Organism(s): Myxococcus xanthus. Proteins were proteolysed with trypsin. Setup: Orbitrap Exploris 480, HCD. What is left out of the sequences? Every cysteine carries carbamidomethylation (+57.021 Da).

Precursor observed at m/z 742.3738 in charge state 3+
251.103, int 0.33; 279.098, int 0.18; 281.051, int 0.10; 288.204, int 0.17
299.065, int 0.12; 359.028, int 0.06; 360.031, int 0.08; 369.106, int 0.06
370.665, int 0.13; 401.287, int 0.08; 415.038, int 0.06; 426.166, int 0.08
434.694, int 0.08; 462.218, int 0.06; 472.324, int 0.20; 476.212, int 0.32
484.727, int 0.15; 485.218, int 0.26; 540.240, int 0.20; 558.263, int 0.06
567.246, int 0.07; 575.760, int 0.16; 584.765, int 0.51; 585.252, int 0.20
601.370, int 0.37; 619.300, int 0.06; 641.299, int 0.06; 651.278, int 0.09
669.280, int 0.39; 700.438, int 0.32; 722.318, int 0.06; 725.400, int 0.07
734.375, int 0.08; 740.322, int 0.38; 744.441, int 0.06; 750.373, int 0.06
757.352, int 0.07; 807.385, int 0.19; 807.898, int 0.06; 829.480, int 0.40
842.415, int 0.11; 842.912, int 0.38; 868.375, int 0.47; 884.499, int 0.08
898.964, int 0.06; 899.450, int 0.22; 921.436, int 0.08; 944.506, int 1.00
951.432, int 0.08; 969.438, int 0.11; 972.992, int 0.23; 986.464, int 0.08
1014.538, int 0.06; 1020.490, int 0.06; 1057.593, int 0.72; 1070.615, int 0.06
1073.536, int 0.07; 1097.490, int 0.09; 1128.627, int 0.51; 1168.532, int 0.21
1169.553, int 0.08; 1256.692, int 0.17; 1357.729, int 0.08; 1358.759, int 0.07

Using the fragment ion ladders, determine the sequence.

The neutral mass of the precursor (m/z 742.3738, 3+) is 2224.100 Da.

Starting from water plus a proton (19.018), the y series reads from the C-terminus:
y2 288.204: +269.186 = a gap consistent with L/I + R
y3 401.287: +113.083 = L/I
y4 472.324: +71.037 = A
y5 601.370: +129.046 = E
y6 700.438: +99.068 = V
y7 829.480: +129.042 = E
y8 944.506: +115.026 = D
y9 1057.593: +113.087 = L/I
y10 1128.627: +71.034 = A
y11 1256.692: +128.065 = Q
y12 1357.729: +101.037 = T
Spacing between the final y ion and MH+: 867.38 = a stretch of undetermined residues

b series (read from the N-terminus; start 1.007, a proton):
b? 540.240: +539.233 = a stretch of undetermined residues
b? 669.280: +129.040 = E
b? 740.322: +71.042 = A
b? 868.375: +128.053 = Q
b? 969.438: +101.063 = T
b? 1097.490: +128.052 = Q
b? 1168.532: +71.042 = A

Putting the steps together: <539.233>EAQTQALDEVEAL<269.186>. This is not a full sequence. L is written for L/I.

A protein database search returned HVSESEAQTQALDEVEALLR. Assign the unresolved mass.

539.233: HVSES, 539.234 by calculation
269.186: LR, 269.185 by calculation
The peptide's calculated mass is 2224.097 Da.

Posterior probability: 99%
Annotated peaks: 944.506 = y8 | 1057.593 = y9 | 1128.627 = y10 | 584.765 = b11++ | 868.375 = b8 | 829.480 = y7 | 669.280 = b6 | 740.322 = b7 | 601.370 = y5 | 476.212 = b9-H2O++ | 700.438 = y6 | 485.218 = b9++ | 1168.532 = b11 | 472.324 = y4 | 540.240 = b5 | 288.204 = y2 | 1256.692 = y11 | 575.760 = b11-H2O++ | 370.665 = b7++ | 969.438 = b9 | 651.278 = b6-H2O | 1097.490 = b10 | 986.464 = y18-NH3++ | 434.694 = b8++ | 951.432 = b9-H2O | 401.287 = y3 | 1357.729 = y12 | 641.299 = b12++ | 722.318 = b7-H2O